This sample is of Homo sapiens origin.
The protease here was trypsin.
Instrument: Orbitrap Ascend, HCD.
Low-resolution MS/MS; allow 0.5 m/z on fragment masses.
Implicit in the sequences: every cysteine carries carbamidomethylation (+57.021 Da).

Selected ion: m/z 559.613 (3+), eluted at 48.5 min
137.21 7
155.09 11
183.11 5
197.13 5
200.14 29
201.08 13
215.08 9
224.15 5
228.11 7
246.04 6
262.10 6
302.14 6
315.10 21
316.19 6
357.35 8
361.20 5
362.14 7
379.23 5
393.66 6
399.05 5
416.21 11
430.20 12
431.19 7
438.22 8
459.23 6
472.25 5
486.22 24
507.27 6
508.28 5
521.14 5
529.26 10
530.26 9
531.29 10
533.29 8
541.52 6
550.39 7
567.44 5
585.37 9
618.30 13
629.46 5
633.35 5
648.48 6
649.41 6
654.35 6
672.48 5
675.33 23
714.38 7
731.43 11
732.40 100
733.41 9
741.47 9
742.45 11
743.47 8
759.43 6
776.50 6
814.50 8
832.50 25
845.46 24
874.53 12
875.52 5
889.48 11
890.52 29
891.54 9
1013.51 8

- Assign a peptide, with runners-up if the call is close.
  SK(+8)LTFSCLGGSDNFK(+8)
Chance of being right: 0.99

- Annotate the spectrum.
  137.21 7 y1-18
155.09 11 y1
183.11 5 none
197.13 5 none
200.14 29 none
201.08 13 none
215.08 9 none
224.15 5 b2
228.11 7 none
246.04 6 none
262.10 6 none
302.14 6 y2
315.10 21 none
316.19 6 none
357.35 8 none
361.20 5 none
362.14 7 none
379.23 5 none
393.66 6 none
399.05 5 none
416.21 11 y3
430.20 12 none
431.19 7 none
438.22 8 b4
459.23 6 none
472.25 5 none
486.22 24 none
507.27 6 none
508.28 5 none
521.14 5 none
529.26 10 none
530.26 9 none
531.29 10 y4
533.29 8 none
541.52 6 none
550.39 7 none
567.44 5 b5-18
585.37 9 b5
618.30 13 y5
629.46 5 none
633.35 5 none
648.48 6 none
649.41 6 none
654.35 6 b6-18
672.48 5 b6
675.33 23 y6
714.38 7 y7-18
731.43 11 none
732.40 100 y7
733.41 9 y7+i
741.47 9 none
742.45 11 none
743.47 8 none
759.43 6 none
776.50 6 none
814.50 8 none
832.50 25 b7
845.46 24 y8
874.53 12 none
875.52 5 none
889.48 11 none
890.52 29 none
891.54 9 none
1013.51 8 none